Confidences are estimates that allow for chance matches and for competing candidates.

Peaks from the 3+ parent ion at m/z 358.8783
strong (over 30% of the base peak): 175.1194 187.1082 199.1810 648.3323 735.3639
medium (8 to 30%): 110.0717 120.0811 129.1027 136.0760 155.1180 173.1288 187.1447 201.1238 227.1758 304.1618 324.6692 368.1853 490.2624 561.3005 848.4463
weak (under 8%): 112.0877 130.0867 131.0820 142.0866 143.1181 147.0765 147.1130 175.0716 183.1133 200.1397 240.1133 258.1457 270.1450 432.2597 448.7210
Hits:
  ILLSSAK[+58.0055]ER - 0.75
  none of these - 0.25
Neutral mass: 1073.613 Da
Fragment assignments: y1 175.1194, y2 304.1618, y3 490.2624, y4 561.3005, y5 648.3323, y5++ 324.6692, y6 735.3639, y6++ 368.1853, y7 848.4463, b2 227.1758, a2 199.1810, int. SS-CO 147.0765, int. LS-CO 173.1288, int. SS 175.0716, int. LS-H2O 183.1133, int. LS 201.1238, int. AK[+58.0055] 258.1457, imm(R-NH3) 112.0877

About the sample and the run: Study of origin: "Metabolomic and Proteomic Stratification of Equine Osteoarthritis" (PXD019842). The biological source of the sample is Equus caballus. The sample: material: synovial fluid; extract: native (no depletion). Protease used: trypsin. Instrument | Q Exactive.